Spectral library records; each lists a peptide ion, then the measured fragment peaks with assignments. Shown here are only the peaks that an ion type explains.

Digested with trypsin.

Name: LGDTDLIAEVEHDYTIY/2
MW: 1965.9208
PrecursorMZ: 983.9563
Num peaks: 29
86.091 313 a1
86.098 216 immonium L/I
110.067 169 immonium H
256.082 158 internal GDT-H2O
274.094 168 internal GDT
286.130 362 b3
295.158 179 y2
330.157 401 internal TDL
332.105 141 internal DTD
364.114 128 internal EHD-H2O
369.160 127 b4-H2O
382.127 320 internal EHD
387.176 240 b4
389.118 286 internal GDTD
474.215 159 a5
481.195 134 internal VEHD
484.199 345 b5-H2O
502.205 999 b5
587.286 200 a6
597.271 289 b6-H2O
615.284 837 b6
710.356 134 b7-H2O
728.366 220 b7
811.351 200 y6
927.398 264 y16^2
1239.571 165 y10
1352.649 201 y11
1408.640 151 b13
1654.743 116 b15-H2O
Estimated confidence: 99%